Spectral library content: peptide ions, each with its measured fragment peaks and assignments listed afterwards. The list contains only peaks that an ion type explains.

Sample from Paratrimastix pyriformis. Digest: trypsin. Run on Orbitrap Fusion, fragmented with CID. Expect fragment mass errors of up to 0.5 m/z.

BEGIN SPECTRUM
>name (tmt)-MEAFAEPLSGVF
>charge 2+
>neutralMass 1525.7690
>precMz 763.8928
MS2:
322.11/4 y3+
619.37/63 y6+
620.48/5 y6+ 13C
680.44/8 a4+
708.31/7 b4+
754.80/11 precursor-H2O++
779.41/12 b5+
908.56/100 b6+
909.66/6 b6+ 13C
1118.61/16 b8+
1205.77/7 b9+
1262.89/13 b10+
END SPECTRUM
ID confidence: secure